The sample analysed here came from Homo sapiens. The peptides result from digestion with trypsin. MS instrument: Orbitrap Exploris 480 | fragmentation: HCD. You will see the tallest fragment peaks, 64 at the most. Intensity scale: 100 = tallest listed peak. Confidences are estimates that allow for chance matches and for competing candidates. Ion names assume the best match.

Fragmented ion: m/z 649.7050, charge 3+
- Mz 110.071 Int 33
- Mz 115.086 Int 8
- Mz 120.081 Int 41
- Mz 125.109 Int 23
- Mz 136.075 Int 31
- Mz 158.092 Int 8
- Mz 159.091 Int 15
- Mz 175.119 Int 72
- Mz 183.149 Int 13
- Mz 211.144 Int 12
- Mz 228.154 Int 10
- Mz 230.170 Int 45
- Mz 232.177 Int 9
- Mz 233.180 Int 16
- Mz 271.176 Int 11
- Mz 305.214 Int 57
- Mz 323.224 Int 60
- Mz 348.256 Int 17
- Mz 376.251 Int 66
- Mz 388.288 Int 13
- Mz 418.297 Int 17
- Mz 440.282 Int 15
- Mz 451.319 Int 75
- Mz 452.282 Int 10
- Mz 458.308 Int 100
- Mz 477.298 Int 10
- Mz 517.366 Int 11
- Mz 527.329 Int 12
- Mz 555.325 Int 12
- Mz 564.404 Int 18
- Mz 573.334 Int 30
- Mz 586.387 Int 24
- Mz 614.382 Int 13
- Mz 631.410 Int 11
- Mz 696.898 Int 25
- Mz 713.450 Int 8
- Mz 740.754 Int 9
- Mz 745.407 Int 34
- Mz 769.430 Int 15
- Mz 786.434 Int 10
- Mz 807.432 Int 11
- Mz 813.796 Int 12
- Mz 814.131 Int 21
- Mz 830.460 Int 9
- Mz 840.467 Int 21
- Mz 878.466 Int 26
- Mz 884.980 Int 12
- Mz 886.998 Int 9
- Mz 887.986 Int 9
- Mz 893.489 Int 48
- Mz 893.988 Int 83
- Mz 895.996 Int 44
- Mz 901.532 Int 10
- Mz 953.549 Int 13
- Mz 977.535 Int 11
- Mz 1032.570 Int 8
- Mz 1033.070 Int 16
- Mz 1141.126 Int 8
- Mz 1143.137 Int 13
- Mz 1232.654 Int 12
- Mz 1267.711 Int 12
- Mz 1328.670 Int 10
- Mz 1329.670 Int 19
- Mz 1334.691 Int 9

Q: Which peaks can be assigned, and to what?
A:
175.119: y1
458.308: y4
573.334: y5
786.434: y15 2+
376.251: b1
477.298: b2
807.432: b5
878.466: b6
977.535: b7
745.407: b12 2+
830.460: b14 2+
886.998: b15 2+
158.092: y1-NH3
271.176: y2-NH3
555.325: y5-H2O
769.430: y7-NH3
840.467: y8-NH3
953.549: y9-NH3
1267.711: y13-NH3
348.256: a1
159.091: imm W
305.214: cleaved tag

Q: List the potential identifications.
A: (tmtpro)-ATWSGAVLAGRDAVLR, almost certain, 99%

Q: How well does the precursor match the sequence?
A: theoretical_mz=649.7080; error=-4.6 ppm.

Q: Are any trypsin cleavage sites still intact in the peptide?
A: The sequence shows 1: after R11.

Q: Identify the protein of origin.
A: Alpha-1B-glycoprotein (A1BG, P04217), residues 407 to 422.